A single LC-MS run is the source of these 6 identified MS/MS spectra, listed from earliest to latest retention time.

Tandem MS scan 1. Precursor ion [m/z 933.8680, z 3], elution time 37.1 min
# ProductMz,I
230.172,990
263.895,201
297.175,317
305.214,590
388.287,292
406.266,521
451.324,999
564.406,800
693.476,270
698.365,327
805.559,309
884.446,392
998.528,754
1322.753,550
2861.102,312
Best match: (tmtpro)-TYEEGLK(tmtpro)HEANNLQLK(tmtpro) (prob. 90%)
Peak identities:
451.324: y1
564.406: y2
805.559: y4
406.266: b1
698.365: b3
884.446: b5

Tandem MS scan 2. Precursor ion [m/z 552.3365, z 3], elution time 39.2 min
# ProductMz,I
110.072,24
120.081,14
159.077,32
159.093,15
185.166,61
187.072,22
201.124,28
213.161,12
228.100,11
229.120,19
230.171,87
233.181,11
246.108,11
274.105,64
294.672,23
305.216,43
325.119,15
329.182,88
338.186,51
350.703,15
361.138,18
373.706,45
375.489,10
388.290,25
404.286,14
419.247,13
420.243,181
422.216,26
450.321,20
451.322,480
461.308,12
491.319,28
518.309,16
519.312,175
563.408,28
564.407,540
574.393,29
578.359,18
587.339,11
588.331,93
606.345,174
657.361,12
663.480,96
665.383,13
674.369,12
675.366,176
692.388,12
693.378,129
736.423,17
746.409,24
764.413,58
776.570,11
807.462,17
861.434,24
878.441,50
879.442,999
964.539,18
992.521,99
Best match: (tmtpro)-DVSSADLVIK(tmtpro) (prob. 99%)
Peak identities:
451.322: y1
564.407: y2
663.480: y3
420.243: b1
519.312: b2
606.345: b3
693.378: b4
764.413: b5
879.442: b6
992.521: b7
588.331: b3-18
675.366: b4-18
746.409: b5-18
861.434: b6-18
491.319: a2
665.383: a4
736.423: a5
159.077: int. SA
185.166: int. LV-28
187.072: int. AD
201.124: int. DL-28
213.161: int. LV
228.100: int. SSA-18
229.120: int. DL
246.108: int. SSA
274.105: int. SAD
361.138: int. SSAD
305.216: intact tag

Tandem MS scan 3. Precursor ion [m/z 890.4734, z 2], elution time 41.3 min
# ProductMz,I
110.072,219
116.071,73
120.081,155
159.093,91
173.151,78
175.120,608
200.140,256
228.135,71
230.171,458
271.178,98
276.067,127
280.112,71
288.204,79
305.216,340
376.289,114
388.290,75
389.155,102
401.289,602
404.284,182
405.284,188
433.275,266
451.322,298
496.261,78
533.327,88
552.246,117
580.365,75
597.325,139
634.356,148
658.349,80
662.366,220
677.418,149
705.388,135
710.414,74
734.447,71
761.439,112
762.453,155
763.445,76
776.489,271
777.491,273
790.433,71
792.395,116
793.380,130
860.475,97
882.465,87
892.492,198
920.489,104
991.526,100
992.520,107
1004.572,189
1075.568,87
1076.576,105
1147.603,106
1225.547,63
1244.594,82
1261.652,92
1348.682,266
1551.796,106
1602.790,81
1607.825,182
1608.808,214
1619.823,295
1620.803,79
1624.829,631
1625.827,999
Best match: (tmtpro)-QSNASQALC(cam)DIIR (prob. 99%)
Peak identities:
175.120: y1
288.204: y2
401.289: y3
860.475: y7
1075.568: y9
433.275: b1
634.356: b3
705.388: b4
920.489: b6
991.526: b7
271.178: y2-17
658.349: y5-18
405.284: a1
892.492: a6
389.155: int. LC(cam)D
305.216: intact tag
1076.576: y9+i

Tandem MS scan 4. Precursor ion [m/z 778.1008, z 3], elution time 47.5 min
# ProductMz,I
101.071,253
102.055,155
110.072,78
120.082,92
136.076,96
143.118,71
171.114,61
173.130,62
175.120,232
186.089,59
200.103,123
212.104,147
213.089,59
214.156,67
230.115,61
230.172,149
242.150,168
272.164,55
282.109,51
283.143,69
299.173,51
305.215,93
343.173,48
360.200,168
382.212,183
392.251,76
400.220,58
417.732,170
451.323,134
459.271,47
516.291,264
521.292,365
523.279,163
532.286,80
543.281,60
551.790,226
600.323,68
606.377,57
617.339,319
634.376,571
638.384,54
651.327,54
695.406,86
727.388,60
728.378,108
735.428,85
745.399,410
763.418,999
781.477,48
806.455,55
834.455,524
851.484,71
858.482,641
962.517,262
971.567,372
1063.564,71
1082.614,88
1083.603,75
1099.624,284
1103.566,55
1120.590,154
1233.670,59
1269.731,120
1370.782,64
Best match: (tmtpro)-SELEAQTGLQILQTGVGQR (prob. 99%)
Peak identities:
175.120: y1
360.200: y3
459.271: y4
516.291: y5
617.339: y6
745.399: y7
858.482: y8
971.567: y9
1099.624: y10
1269.731: y12
1370.782: y13
392.251: b1
521.292: b2
634.376: b3
763.418: b4
834.455: b5
962.517: b6
1063.564: b7
1120.590: b8
1233.670: b9
343.173: y3-17
727.388: y7-18
728.378: y7-17
1103.566: b8-17
606.377: a3
735.428: a4
143.118: int. GL-28
171.114: int. GL
186.089: int. GQ
200.103: int. AQ
212.104: int. QT-18
214.156: int. LQ-28
230.115: int. QT
242.150: int. LQ
272.164: int. TGL
299.173: int. GLQ
400.220: int. QTGL
101.071: Imm-Q
102.055: Imm-E
305.215: intact tag

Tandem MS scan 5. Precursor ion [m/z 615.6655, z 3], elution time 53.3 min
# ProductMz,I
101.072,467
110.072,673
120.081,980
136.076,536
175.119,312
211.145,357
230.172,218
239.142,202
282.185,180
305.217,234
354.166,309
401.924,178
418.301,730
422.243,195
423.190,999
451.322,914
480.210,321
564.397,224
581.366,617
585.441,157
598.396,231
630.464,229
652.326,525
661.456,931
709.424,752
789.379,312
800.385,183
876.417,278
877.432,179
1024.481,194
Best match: (tmtpro)-LYQLFSHWQYR (prob. 99%)
Peak identities:
175.119: y1
652.326: y4
789.379: y5
876.417: y6
418.301: b1
581.366: b2
709.424: b3
101.072: Imm-Q
110.072: Imm-H
120.081: Imm-F
136.076: Imm-Y
305.217: intact tag

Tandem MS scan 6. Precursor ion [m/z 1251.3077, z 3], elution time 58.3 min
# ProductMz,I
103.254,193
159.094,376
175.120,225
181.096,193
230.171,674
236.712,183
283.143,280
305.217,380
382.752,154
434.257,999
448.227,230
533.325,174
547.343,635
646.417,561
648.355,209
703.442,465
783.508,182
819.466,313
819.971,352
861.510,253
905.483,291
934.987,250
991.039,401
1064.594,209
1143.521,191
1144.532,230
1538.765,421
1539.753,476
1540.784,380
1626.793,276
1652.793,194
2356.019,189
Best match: (tmtpro)-EIVGWSNK(tmtpro)DGDGIFSPGGAISNMYSIMAAR (prob. 90%)
Peak identities:
175.120: y1
448.227: y4
648.355: y6
1143.521: y10
1538.765: y15
434.257: b1
547.343: b2
646.417: b3
703.442: b4
819.466: b9^2
905.483: b11^2
283.143: int. PGGA
159.094: Imm-W
305.217: intact tag
819.971: b9^2+i
1144.532: y10+i

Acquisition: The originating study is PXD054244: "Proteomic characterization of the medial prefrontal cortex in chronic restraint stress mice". The sample under study is from Mus musculus. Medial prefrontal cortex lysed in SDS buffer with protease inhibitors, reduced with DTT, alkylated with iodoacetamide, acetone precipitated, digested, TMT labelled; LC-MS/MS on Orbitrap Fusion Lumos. Digested with trypsin. Recorded on Orbitrap Fusion Lumos.